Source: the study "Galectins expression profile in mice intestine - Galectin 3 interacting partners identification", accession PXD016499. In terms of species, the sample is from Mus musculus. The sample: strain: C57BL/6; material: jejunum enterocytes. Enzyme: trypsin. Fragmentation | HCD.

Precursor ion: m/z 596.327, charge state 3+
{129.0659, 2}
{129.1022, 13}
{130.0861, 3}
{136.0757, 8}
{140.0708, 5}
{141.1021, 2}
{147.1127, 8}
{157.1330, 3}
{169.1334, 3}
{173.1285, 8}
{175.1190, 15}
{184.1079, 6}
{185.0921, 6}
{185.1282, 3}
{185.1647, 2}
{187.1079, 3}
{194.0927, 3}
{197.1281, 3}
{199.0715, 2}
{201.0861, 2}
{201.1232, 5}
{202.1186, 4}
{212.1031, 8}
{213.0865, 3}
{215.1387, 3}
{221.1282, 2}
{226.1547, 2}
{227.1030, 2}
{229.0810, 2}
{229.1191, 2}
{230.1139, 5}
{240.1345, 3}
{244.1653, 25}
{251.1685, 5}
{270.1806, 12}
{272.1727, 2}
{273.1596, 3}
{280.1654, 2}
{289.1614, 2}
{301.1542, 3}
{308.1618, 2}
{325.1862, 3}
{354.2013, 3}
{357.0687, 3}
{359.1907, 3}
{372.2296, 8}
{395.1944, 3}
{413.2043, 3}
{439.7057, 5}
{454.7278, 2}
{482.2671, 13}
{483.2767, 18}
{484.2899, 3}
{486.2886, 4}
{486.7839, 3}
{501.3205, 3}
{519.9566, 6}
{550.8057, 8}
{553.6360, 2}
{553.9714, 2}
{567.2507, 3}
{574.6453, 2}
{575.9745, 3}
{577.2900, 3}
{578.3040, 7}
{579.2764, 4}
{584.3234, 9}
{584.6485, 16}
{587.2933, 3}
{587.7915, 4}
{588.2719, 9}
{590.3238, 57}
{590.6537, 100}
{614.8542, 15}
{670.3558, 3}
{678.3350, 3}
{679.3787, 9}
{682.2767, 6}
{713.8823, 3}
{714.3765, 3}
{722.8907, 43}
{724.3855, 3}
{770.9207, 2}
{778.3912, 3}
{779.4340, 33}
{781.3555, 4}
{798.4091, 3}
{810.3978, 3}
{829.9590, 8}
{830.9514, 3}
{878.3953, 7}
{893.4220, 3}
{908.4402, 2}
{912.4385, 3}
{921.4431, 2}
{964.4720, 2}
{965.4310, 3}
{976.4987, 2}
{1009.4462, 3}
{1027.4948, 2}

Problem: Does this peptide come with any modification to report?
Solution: Nope.

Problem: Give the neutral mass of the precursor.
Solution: 1785.959 Da [(m/z − 1.00728) × 3].

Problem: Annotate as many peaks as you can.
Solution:
ion	m/z
y1	175.1190
y4	501.3205
y4^2	251.1685
y6^2	372.2296
y8^2	486.2886
y9^2	550.8057
y10^2	614.8542
y11^2	679.3787
y12^2	722.8907
y12^3	482.2671
y13^2	779.4340
y13^3	519.9566
y14^2	829.9590
b2	230.1139
y12-H2O^2	713.8823
y12-NH3^2	714.3765
y13-NH3^2	770.9207
b2-H2O	212.1031
b2-NH3	213.0865
b3-H2O	325.1862
b4-NH3	413.2043
b9-NH3	1027.4948
a2	202.1186
prec-H2O^3	590.3238
prec-NH3^3	590.6537
internal IS-CO	173.1285
internal TI-H2O	197.1281
internal IS	201.1232
internal TI	215.1387
internal EV	229.1191

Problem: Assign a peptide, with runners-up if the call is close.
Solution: {"QTISEKEVELEGIRR": 0.99}